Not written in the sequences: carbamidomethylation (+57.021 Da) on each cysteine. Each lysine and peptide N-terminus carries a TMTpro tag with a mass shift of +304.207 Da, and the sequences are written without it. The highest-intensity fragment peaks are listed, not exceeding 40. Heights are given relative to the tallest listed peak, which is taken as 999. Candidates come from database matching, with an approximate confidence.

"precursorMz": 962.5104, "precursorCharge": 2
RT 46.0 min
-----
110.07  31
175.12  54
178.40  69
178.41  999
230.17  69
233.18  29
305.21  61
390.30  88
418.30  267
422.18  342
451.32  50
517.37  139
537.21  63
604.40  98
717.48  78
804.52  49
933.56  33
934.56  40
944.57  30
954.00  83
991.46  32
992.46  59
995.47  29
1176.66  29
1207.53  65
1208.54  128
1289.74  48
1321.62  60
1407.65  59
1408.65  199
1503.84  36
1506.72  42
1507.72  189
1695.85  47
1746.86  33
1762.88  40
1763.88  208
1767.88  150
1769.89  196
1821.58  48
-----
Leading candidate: LVSLSEQNLVDCSR
Confidence: high
Monoisotopic mass: 1923.0056 Da; Precursor error: +0.3 ppm; Backbone bonds with an ion: 9 of 13; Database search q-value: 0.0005; Species: Homo sapiens; Order not fixed by the main ion series: Q7-V10, C12-S13
Fragment assignments:
422.18,y3
418.30,b1
517.37,b2
604.40,b3
390.30,a1
954.00,precursor-17^2
717.48,b4
1207.53,y10
537.21,y4
305.21,whole tag
1407.65,y12
175.12,y1
804.52,b5
1506.72,y13
933.56,b6
991.46,y8

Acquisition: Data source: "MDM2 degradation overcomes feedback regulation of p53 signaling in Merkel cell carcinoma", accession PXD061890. The biological material was derived from Homo sapiens. Cells lysed in 8 M urea/EPPS, reduced (TCEP), alkylated (iodoacetamide), methanol-chloroform precipitated, trypsin digested, TMT labelled and fractionated; analysed on Orbitrap Fusion Lumos. Proteins were digested with trypsin. Precursors were fragmented using HCD; instrument: Orbitrap Fusion Lumos.